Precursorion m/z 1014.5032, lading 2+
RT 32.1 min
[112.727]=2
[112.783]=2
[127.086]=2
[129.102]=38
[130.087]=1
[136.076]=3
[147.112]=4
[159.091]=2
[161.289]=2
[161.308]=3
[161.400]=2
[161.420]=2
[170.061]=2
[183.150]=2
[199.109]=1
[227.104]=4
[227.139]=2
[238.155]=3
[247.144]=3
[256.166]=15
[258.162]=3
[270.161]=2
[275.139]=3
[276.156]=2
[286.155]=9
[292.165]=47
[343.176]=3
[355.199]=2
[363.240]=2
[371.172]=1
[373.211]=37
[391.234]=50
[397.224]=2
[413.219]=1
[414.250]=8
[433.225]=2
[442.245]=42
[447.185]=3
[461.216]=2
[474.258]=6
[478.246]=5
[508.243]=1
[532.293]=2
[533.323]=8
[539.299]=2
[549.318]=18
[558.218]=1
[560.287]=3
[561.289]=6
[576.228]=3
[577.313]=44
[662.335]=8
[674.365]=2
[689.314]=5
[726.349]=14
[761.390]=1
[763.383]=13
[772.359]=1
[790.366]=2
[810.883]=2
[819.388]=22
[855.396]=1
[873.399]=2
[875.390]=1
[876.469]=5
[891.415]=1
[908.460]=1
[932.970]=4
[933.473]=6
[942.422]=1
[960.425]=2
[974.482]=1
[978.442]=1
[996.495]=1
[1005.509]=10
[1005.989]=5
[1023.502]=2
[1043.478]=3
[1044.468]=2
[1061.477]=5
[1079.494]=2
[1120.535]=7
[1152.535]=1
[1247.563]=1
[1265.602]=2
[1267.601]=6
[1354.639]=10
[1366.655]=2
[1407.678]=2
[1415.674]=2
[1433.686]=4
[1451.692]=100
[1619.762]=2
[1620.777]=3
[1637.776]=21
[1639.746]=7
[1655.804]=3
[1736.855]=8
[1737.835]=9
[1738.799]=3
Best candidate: YKVWPSFDEITTSTPEK
Certainty: confident
Modifications: none | Elemental formula: C94H138N20O30 | Precursor mass error: +1.5 ppm | Backbone bonds with an ion: 16 of 16 | Taxon: Akkermansia muciniphila | Neutral mass: 2026.992 Da
Explained peaks:
y_1-H2O	129.102
y_1-NH3	130.087
imm Y	136.076
y_1	147.112
imm W	159.091
internal TP	199.109
internal PE	227.104
internal VW-CO	258.162
b_2-NH3	275.139
y_2	276.156
internal VW	286.155
b_2	292.165
y_3-H2O	355.199
a_3	363.240
internal WPS	371.172
y_3	373.211
b_3	391.234
internal KVW	414.250
internal PSFD	447.185
y_4	474.258
a_4	549.318
b_4-NH3	560.287
y_5	561.289
internal PSFDE	576.228
b_4	577.313
y_6	662.335
b_5	674.365
internal PSFDEI	689.314
y_13++	726.349
b_6	761.390
y_7	763.383
y_14-NH3++	810.883
y_14++	819.388
y_8	876.469
b_7	908.460
y_16++	932.970
y_16++ isotope	933.473
y_9	1005.509
precursor-NH3++	1005.989
b_8	1023.502
y_10	1120.535
b_9	1152.535
y_11	1267.601
y_12	1354.639
b_11	1366.655
y_13-H2O	1433.686
y_13	1451.692
y_14-H2O	1619.762
y_14-H2O isotope	1620.777
y_14	1637.776
b_14	1655.804
y_15	1736.855

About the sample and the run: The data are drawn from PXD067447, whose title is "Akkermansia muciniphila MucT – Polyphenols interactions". The sample originates from Akkermansia muciniphila ATCC BAA-835. Recorded for this sample: strain: MucT (ATCC BAA-835); material: cells; medium: basal medium; treatment: vehicle control; time: 12 h. The protease used was trypsin. Instrument: Orbitrap Exploris 480, HCD.